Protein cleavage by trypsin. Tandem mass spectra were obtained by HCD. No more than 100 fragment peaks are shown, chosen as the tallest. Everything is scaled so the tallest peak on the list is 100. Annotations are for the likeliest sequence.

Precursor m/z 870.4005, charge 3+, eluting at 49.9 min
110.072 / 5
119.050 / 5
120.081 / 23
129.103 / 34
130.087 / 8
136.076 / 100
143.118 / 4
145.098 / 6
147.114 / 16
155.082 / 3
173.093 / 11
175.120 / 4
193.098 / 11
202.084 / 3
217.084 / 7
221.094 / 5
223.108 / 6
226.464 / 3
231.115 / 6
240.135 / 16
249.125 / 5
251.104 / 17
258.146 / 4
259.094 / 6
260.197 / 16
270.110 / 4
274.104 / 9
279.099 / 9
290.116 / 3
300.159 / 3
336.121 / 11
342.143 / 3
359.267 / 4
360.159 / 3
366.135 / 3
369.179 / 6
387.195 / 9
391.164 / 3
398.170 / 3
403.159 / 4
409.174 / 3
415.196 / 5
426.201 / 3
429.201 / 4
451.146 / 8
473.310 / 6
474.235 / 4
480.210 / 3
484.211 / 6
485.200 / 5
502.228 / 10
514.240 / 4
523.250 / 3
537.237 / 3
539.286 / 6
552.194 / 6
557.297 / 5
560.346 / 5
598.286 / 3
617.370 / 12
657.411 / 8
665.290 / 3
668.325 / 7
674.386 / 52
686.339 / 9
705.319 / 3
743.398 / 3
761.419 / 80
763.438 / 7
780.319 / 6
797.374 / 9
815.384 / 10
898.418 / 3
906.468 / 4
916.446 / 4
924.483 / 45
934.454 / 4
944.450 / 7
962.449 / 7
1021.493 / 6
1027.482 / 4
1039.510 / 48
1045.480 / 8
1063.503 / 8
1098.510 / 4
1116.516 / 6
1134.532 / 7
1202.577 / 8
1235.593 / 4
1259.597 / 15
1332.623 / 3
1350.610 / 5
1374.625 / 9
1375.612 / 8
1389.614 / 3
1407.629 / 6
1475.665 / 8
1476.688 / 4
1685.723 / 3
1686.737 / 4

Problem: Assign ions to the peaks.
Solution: 136.076 is imm(Y) | 761.419 is y8 | 674.386 is y7 | 1039.510 is y10 | 924.483 is y9 | 129.103 is y1-18 | 120.081 is imm(F) | 251.104 is internal YS | 147.114 is y1 | 240.135 is b2-18 | 260.197 is y2 | 1259.597 is y12 | 617.370 is y6 | 193.098 is internal GY-28 | 336.121 is internal DGY | 173.093 is internal TA | 815.384 is b7 | 1374.625 is y13 | 797.374 is b7-18 | 686.339 is b6 | 279.099 is internal YD | 274.104 is internal TDG | 387.195 is b3 | 1202.577 is y11 | 1475.665 is y14 | 451.146 is internal DGYD | 1063.503 is b9 | 130.087 is y1-17 | 1045.480 is b9-18 | 962.449 is b8 | 1134.532 is b10 | 217.084 is internal TD | 668.325 is b6-18 | 944.450 is b8-18 | 1407.629 is b13 | 259.094 is internal EE | 473.310 is y4 | 539.286 is b5-18 | 369.179 is b3-18 | 1116.516 is b10-18 | 1021.493 is y10-18 | 145.098 is internal TA-28 | 223.108 is internal YS-28 | 231.115 is internal FT-18 | 557.297 is b5 | 560.346 is y5 | 221.094 is internal GY | 1350.610 is b12 | 249.125 is internal FT | 258.146 is b2 | 429.201 is internal EGLE | 359.267 is y3 | 934.454 is a8 | 1686.737 is b15 isotope | 1235.593 is b11 | 906.468 is y9-18 | 523.250 is b9-18^2+ | 426.201 is b4-18 | 1685.723 is b15 | 155.082 is internal TA-18 | 1389.614 is b13-18 | 300.159 is internal EGL | 202.084 is internal SN

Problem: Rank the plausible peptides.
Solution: EKEGLEEFTATDGYDYSGGSNVLK
Estimated probability: 99%
Other possibilities: -

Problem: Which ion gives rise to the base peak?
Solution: Peak m/z 136.076 -> imm(Y): the immonium ion of tyrosine.

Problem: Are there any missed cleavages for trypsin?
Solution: Missed sites: 1, after K2.

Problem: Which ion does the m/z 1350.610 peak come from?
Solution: What appears at m/z 1350.610 is b12, namely the first 12 residues (EKEGLEEFTATD), charge 1+.